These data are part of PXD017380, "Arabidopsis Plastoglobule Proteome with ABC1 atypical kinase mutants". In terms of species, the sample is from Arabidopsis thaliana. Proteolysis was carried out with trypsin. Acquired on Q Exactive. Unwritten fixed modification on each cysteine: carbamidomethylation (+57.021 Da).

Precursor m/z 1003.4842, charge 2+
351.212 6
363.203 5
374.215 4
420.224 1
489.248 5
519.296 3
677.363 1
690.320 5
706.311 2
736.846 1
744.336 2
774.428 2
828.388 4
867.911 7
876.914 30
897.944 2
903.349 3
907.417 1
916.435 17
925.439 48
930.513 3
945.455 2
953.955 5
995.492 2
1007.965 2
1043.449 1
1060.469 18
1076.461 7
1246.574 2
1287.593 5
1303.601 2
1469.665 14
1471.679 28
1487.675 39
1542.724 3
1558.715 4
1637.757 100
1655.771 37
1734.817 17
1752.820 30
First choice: VGPPPAPSGGLP[+15.9949]GTDNSDQAR
Est. probability: 0.60
Precursor neutral mass: 2004.954 Da
Marked peaks: 1637.757 (y17-H2O), 925.439 (y19²⁺), 1487.675 (y15), 1655.771 (y17), 1752.820 (y18), 876.914 (y18²⁺), 916.435 (y19-H2O²⁺), 1734.817 (y18-H2O), 1469.665 (y15-H2O), 1076.461 (y10), 867.911 (y18-H2O²⁺), 953.955 (y20²⁺), 489.248 (y4), 363.203 (int(PPPA)), 690.320 (y6), 374.215 (y3), 1558.715 (y16), 828.388 (y17²⁺), 519.296 (b6), 930.513 (b11), 1246.574 (y12), 1303.601 (y13), 744.336 (y15²⁺)